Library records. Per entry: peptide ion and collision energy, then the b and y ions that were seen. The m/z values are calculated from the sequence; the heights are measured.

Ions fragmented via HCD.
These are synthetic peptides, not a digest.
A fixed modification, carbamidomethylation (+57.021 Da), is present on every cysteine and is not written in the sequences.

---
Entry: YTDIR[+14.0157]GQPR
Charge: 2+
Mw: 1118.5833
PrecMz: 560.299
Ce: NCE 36
msms:
- {mz: 370.730, intensity: 100, assignment: "y6++"}
- {mz: 457.252, intensity: 16, assignment: "y4"}
- {mz: 848.426, intensity: 6, assignment: "b7"}
- {mz: 175.119, intensity: 5, assignment: "y1"}
- {mz: 272.172, intensity: 5, assignment: "y2"}
- {mz: 380.145, intensity: 5, assignment: "b3"}
- {mz: 265.118, intensity: 3, assignment: "b2"}
- {mz: 428.243, intensity: 3, assignment: "y7++"}
- {mz: 314.188, intensity: 2, assignment: "y5++"}
- {mz: 400.230, intensity: 2, assignment: "y3"}
- {mz: 720.367, intensity: 1, assignment: "b6"}
- {mz: 945.479, intensity: 1, assignment: "b8"}

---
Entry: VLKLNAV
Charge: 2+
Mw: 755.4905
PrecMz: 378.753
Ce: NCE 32
msms:
- {mz: 544.345, intensity: 100, assignment: "y5"}
- {mz: 118.086, intensity: 60, assignment: "y1"}
- {mz: 657.429, intensity: 58, assignment: "y6"}
- {mz: 189.123, intensity: 25, assignment: "y2"}
- {mz: 639.419, intensity: 22, assignment: "b6"}
- {mz: 213.160, intensity: 18, assignment: "b2"}
- {mz: 568.382, intensity: 14, assignment: "b5"}
- {mz: 303.166, intensity: 13, assignment: "y3"}
- {mz: 416.250, intensity: 12, assignment: "y4"}
- {mz: 454.339, intensity: 12, assignment: "b4"}
- {mz: 341.255, intensity: 4, assignment: "b3"}

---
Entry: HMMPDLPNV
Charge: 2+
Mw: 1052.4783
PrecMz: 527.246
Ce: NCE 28
msms:
- {mz: 725.311, intensity: 100, assignment: "b6"}
- {mz: 329.182, intensity: 51, assignment: "y3"}
- {mz: 612.227, intensity: 30, assignment: "b5"}
- {mz: 400.147, intensity: 22, assignment: "b3"}
- {mz: 269.107, intensity: 14, assignment: "b2"}
- {mz: 936.407, intensity: 10, assignment: "b8"}
- {mz: 232.129, intensity: 8, assignment: "y2"}
- {mz: 118.086, intensity: 6, assignment: "y1"}
- {mz: 411.685, intensity: 2, assignment: "b7++"}
- {mz: 363.159, intensity: 1, assignment: "b6++"}
- {mz: 442.266, intensity: 1, assignment: "y4"}

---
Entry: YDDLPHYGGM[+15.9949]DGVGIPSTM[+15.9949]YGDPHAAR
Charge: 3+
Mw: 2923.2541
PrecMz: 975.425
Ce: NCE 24
msms:
- {mz: 659.796, intensity: 100, assignment: "y12++"}
- {mz: 1318.584, intensity: 62, assignment: "y12"}
- {mz: 551.305, intensity: 27, assignment: "y5"}
- {mz: 747.304, intensity: 26, assignment: "b14++"}
- {mz: 1606.684, intensity: 26, assignment: "b15"}
- {mz: 803.846, intensity: 14, assignment: "b15++"}
- {mz: 1493.600, intensity: 9, assignment: "b14"}
- {mz: 1236.012, intensity: 7, assignment: "b23++"}
- {mz: 1436.579, intensity: 7, assignment: "b13"}
- {mz: 1209.534, intensity: 6, assignment: "y23++"}
- {mz: 276.156, intensity: 5, assignment: "y5++"}
- {mz: 394.124, intensity: 5, assignment: "b3"}
- {mz: 723.353, intensity: 5, assignment: "y7"}
- {mz: 886.417, intensity: 5, assignment: "y8"}
- {mz: 904.384, intensity: 5, assignment: "b7"}
- {mz: 1033.452, intensity: 5, assignment: "y9"}
- {mz: 669.259, intensity: 4, assignment: "b12++"}
- {mz: 718.793, intensity: 4, assignment: "b13++"}
- {mz: 175.119, intensity: 3, assignment: "y1"}
- {mz: 246.156, intensity: 3, assignment: "y2"}
- {mz: 317.193, intensity: 3, assignment: "y3"}
- {mz: 507.209, intensity: 3, assignment: "b4"}
- {mz: 744.849, intensity: 3, assignment: "y14++"}
- {mz: 1010.946, intensity: 3, assignment: "y20++"}
- {mz: 1187.486, intensity: 3, assignment: "b22++"}
- {mz: 1221.532, intensity: 3, assignment: "y11"}
- {mz: 567.753, intensity: 2, assignment: "y10++"}
- {mz: 716.338, intensity: 2, assignment: "y13++"}
- {mz: 822.894, intensity: 2, assignment: "y16++"}
- {mz: 961.405, intensity: 2, assignment: "b8"}
- {mz: 1134.500, intensity: 2, assignment: "y10"}
- {mz: 1280.489, intensity: 2, assignment: "b11"}
- {mz: 1337.510, intensity: 2, assignment: "b12"}
- {mz: 1488.690, intensity: 2, assignment: "y14"}
- {mz: 517.230, intensity: 1, assignment: "y9++"}
- {mz: 666.332, intensity: 1, assignment: "y6"}
- {mz: 741.320, intensity: 1, assignment: "b6"}
- {mz: 1092.478, intensity: 1, assignment: "y21++"}
- {mz: 1340.060, intensity: 1, assignment: "b25++"}

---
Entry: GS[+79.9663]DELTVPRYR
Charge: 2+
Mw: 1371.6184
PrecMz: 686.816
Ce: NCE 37
msms:
- {mz: 517.293, intensity: 100, assignment: "y8++"}
- {mz: 591.336, intensity: 53, assignment: "y4"}
- {mz: 175.119, intensity: 47, assignment: "y1"}
- {mz: 452.772, intensity: 35, assignment: "y7++"}
- {mz: 791.452, intensity: 24, assignment: "y6"}
- {mz: 690.405, intensity: 15, assignment: "y5"}
- {mz: 396.230, intensity: 13, assignment: "y6++"}
- {mz: 345.706, intensity: 10, assignment: "y5++"}
- {mz: 904.536, intensity: 9, assignment: "y7"}
- {mz: 338.182, intensity: 8, assignment: "y2"}

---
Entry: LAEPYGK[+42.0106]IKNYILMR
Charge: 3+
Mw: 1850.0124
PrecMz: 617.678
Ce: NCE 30
msms:
- {mz: 769.432, intensity: 100, assignment: "y12++"}
- {mz: 185.128, intensity: 22, assignment: "b2"}
- {mz: 869.471, intensity: 22, assignment: "y14++"}
- {mz: 833.953, intensity: 21, assignment: "y13++"}
- {mz: 639.374, intensity: 14, assignment: "y10++"}
- {mz: 720.905, intensity: 14, assignment: "y11++"}
- {mz: 419.243, intensity: 6, assignment: "y3"}
- {mz: 809.434, intensity: 6, assignment: "y6"}
- {mz: 937.529, intensity: 6, assignment: "y7"}
- {mz: 314.171, intensity: 5, assignment: "b3"}
- {mz: 1050.613, intensity: 5, assignment: "y8"}
- {mz: 175.119, intensity: 3, assignment: "y1"}
- {mz: 532.328, intensity: 3, assignment: "y4"}
- {mz: 695.391, intensity: 3, assignment: "y5"}
- {mz: 1277.740, intensity: 3, assignment: "y10"}
- {mz: 306.159, intensity: 2, assignment: "y2"}
- {mz: 469.268, intensity: 2, assignment: "y7++"}
- {mz: 610.863, intensity: 2, assignment: "y9++"}

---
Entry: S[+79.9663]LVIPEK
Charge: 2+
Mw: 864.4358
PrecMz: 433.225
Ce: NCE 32
msms:
- {mz: 373.208, intensity: 100, assignment: "y3"}
- {mz: 486.292, intensity: 34, assignment: "y4"}
- {mz: 585.361, intensity: 24, assignment: "y5"}
- {mz: 147.113, intensity: 10, assignment: "y1"}
- {mz: 276.155, intensity: 5, assignment: "y2"}
- {mz: 380.158, intensity: 5, assignment: "b3"}
- {mz: 698.445, intensity: 4, assignment: "y6"}
- {mz: 281.090, intensity: 2, assignment: "b2"}